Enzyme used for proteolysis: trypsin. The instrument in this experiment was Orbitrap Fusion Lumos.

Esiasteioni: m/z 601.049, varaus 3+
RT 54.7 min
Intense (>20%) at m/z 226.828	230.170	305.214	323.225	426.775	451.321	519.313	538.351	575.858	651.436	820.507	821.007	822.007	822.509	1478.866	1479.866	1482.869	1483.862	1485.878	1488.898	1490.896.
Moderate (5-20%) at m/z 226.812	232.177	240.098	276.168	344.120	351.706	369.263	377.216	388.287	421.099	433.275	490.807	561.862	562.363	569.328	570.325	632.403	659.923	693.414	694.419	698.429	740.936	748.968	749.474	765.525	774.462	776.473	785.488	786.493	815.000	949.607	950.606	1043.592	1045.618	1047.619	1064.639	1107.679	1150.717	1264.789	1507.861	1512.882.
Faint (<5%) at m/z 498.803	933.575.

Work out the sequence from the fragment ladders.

Since the precursor at m/z 601.049 has charge 3+, its neutral mass is 1800.125 Da.

y series, read from the C-terminus, starting from water plus a proton (19.018):
y1 451.321: +432.303 = K(+304.21)
y2 538.351: +87.030 = S
y3 651.436: +113.085 = L/I
y ion 949.607: +298.171 = residues left unassigned
y ion 1064.639: +115.032 = D
Beyond the last y ion, up to the whole peptide (MH+): 736.49 = K(+304.21) with the terminal +304.21

These singly charged ions give only part of the sequence: (+304.21)-K(+304.21)D[298.171 Da]LSK(+304.21). I and L are not distinguished.

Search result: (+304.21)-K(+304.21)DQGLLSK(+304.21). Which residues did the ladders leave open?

298.171 = QGL (calculated 298.164)
Whole peptide: calculated 1800.129 Da, measured 1800.125.

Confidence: very high, 99%
Peak identities: 305.21 -> intact tag; 369.26 -> b1++; 426.78 -> b2++; 451.32 -> y1; 490.81 -> b3++; 519.31 -> b4++; 538.35 -> y2; 575.86 -> b5++; 632.40 -> b6++; 651.44 -> y3; 949.61 -> y6; 1047.62 -> y7-NH3; 1064.64 -> y7; 1150.72 -> b5